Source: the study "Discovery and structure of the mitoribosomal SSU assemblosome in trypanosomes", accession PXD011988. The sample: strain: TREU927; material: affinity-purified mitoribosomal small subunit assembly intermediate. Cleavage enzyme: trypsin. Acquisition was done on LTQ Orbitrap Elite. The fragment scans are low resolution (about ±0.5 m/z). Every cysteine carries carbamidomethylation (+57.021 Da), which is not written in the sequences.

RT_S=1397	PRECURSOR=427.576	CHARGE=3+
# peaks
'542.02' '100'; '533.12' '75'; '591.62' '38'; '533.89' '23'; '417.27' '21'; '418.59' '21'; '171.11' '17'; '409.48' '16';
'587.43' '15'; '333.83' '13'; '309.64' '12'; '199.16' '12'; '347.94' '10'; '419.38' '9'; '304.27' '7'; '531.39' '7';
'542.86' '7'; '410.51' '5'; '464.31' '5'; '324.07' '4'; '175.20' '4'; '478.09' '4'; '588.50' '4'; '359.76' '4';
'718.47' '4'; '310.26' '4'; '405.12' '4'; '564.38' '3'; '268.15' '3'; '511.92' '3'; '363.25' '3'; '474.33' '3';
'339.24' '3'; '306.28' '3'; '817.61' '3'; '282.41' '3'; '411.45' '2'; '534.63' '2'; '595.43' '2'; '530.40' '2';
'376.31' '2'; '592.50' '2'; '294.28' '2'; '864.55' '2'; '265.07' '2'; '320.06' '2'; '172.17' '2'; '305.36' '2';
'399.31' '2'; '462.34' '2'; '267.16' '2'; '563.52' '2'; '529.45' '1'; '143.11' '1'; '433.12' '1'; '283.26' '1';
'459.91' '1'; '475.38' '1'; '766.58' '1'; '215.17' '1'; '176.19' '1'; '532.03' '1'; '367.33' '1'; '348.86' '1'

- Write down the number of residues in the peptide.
  The peptide has 11 residues.

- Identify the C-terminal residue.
  Arginine (R).

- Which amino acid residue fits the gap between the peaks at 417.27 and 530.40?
  A gap of 113.13 fits leucine or isoleucine (L/I), residue mass 113.08.

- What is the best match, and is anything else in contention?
  VVQHVMGILER 99%

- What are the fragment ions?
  [(175.20, "y1 +R"), (304.27, "y2 +E"), (417.27, "y3 +L"), (530.40, "y4 +I"), (587.43, "y5 +G"), (718.47, "y6 +M"), (359.76, "y6^2"), (817.61, "y7 +V"), (409.48, "y7^2"), (542.02, "y9^2 +QH"), (591.62, "y10^2 +V"), (199.16, "b2 +VV"), (464.31, "b4 +QH"), (282.41, "b5^2 +V"), (347.94, "b6^2 +M"), (376.31, "b7^2 +G"), (864.55, "b8 +I"), (533.12, "y9-H2O^2"), (310.26, "b3-NH3"), (171.11, "a2"), (588.50, "y5+i")]

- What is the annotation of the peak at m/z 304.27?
  The peak at m/z 304.27 is assigned to y2, which represents the last 2 residues (ER), charge 1+.

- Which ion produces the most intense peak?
  For m/z 542.02, the assignment is y9^2: the last 9 residues (QHVMGILER), charge 2+.